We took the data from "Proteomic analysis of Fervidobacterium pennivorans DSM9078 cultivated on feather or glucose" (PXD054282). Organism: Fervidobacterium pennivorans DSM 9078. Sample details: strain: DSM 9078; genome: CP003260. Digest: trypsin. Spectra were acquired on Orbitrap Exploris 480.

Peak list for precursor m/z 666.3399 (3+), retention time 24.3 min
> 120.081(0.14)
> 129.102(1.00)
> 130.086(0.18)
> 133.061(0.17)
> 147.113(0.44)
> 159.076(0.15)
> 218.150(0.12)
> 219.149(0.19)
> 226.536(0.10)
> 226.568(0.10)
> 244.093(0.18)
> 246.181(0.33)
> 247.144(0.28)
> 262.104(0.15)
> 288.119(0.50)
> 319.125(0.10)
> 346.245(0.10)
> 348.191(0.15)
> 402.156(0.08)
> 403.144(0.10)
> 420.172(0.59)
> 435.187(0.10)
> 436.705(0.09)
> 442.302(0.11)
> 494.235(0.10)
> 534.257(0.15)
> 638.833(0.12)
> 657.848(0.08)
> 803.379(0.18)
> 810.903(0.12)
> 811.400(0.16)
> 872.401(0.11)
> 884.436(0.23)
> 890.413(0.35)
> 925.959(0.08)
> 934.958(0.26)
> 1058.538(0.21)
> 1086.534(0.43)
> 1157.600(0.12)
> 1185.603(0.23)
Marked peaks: 147.113 -> y1; 218.150 -> y2; 346.245 -> y3; 638.833 -> y11^2+; 810.903 -> y15^2+; 884.436 -> y16^2+; 934.958 -> y17^2+; 925.959 -> b17^2+; 129.102 -> y1-H2O; 130.086 -> y1-NH3; 244.093 -> int ADG; 288.119 -> int TAD; 120.081 -> Imm-F; 811.400 -> y15^2+ iso1
Top candidate: KTFGTADGRPDYNLDKAK (90%)
Mods: none; Calculated monoisotopic mass: 1996.0014 Da; Error: -1.8 ppm; Share of listed intensity explained: 43%; Cleavages seen: 7 of 17; Source protein: ABC-type dipeptide transport system, periplasmic component (Ferpe_0409, H9UAK6); Protein's organism: Fervidobacterium pennivorans; Precursor neutral mass: 1995.998 Da; Residues the ladder does not order: G4-D7, G8-D15